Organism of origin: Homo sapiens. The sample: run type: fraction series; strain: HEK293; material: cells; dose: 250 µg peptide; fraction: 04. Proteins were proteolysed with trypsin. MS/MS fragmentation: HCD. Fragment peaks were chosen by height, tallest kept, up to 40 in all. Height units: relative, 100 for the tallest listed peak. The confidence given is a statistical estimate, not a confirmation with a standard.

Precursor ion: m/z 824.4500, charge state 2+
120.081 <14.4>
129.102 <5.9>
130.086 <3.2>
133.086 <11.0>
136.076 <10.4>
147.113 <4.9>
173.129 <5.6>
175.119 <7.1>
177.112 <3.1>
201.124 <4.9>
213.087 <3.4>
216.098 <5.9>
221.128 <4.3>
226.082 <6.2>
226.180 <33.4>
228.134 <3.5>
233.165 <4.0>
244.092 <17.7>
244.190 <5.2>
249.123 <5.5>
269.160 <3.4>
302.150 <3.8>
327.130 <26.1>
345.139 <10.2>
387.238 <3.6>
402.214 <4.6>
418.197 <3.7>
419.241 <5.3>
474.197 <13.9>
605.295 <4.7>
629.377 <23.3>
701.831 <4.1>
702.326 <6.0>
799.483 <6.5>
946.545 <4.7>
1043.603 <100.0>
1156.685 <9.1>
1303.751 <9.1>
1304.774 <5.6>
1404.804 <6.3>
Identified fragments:
mz,ion
175.12,y1
419.24,y3
629.38,y5
799.48,y7
946.55,y8
1043.60,y9
1156.69,y10
1303.75,y11
1404.80,y12
244.09,b2
345.14,b3
605.30,b5
402.21,y3-17
226.08,b2-18
327.13,b3-18
474.20,b4-18
216.10,a2
221.13,internal-TF-28
249.12,internal-TF
302.15,internal-PFG
120.08,immonium F
Rank 1: NETFLPFGIPLPFR
P(correct): 90%
PTMs: none; Elemental formula: C81H118N18O19; Calculated mass: 1646.8821 Da; Precursor error: +2.1 ppm; Bonds covered: 9 of 13; From protein: BLOC-2 complex member HPS5 (HPS5, Q9UPZ3); Residues whose order the peaks leave open: N1-E2, G8-I9, P10-L11, P12-F13